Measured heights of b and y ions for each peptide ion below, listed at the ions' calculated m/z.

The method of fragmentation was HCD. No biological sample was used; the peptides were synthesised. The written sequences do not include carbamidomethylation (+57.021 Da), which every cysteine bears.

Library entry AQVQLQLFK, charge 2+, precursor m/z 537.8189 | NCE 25
147.113  8 y1+; 200.103  86 b2+; 294.181  10 y2+; 299.171  16 b3+; 407.265  8 y3+;
427.230  3 b4+; 438.271  8 y7++; 502.300  5 y8++; 535.324  11 y4+; 540.314  3 b5+;
648.408  20 y5+; 668.373  2 b6+; 776.466  45 y6+; 781.457  3 b7+; 875.535  100 y7+;
928.525  2 b8+

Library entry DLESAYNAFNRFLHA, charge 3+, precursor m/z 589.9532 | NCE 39
227.114  100 y2+; 229.118  64 b2+; 340.198  9 y3+; 358.161  9 b3+; 487.266  5 y4+;
488.262  9 y8++; 545.283  14 y9++; 626.815  14 y10++; 643.367  5 y5+; 662.333  9 y11++;
705.849  9 y12++; 757.410  14 y6+; 904.479  27 y7+; 975.516  27 y8+; 1089.559  27 y9+;
1252.622  9 y10+

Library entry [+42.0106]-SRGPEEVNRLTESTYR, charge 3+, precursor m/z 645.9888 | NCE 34
175.119  100 y1+; 286.151  42 b2+; 343.172  16 b3+; 513.272  11 y8++; 526.262  41 y4+;
534.265  33 b9++; 569.268  47 b5+; 570.294  18 y9++; 619.828  91 y10++; 655.305  13 y5+;
684.349  40 y11++; 698.310  75 b6+; 705.852  35 b12++; 748.871  20 y12++; 749.368  16 b13++;
756.352  35 y6+; 797.397  60 y13++; 799.892  40 b14++; 825.908  86 y14++; 869.436  41 y7+;
881.424  37 b15++

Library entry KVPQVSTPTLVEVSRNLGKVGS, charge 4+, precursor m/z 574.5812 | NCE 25
106.050  10 y1+; 163.071  14 y2+; 227.145  2 b4++; 228.171  9 b2+; 262.140  4 y3+;
276.679  3 b5++; 320.195  6 b6++; 390.235  2 y4+; 415.570  8 y12+++; 447.256  9 y5+;
453.282  16 b4+; 459.262  7 y9++; 469.769  3 b9++; 508.796  23 y10++; 519.298  100 y15+++;
526.311  4 b10++; 552.350  11 b5+; 552.981  9 y16+++; 573.317  64 y11++; 575.845  3 b11++;
622.852  65 y12++; 639.382  9 b6+; 674.383  3 y7+; 678.728  24 b19+++; 679.394  36 y13++;
690.051  8 y20+++; 729.917  20 y14++; 733.417  2 b14++; 740.430  28 b7+; 778.444  61 y15++;
828.968  8 y16++; 868.489  3 b16++; 872.484  7 y17++; 938.531  7 b9+; 1017.589  16 b19++;
1051.615  6 b10+; 1145.627  2 y11+

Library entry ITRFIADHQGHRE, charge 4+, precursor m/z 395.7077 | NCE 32
186.124  1 b3++; 215.139  2 b2+; 221.114  2 y3++; 249.625  1 y4++; 304.162  9 y2+;
313.654  4 y5++; 371.240  9 b3+; 382.183  40 y6++; 439.697  6 y7++; 441.220  20 y3+;
455.897  4 y11+++; 475.215  17 y8++; 489.580  64 y12+++; 498.242  100 y4+; 518.309  15 b4+;
531.757  4 y9++; 605.292  5 y10++; 626.300  62 y5+; 631.393  1 b5+; 763.359  5 y6+;
817.457  4 b7+; 878.386  2 y7+; 949.423  2 y8+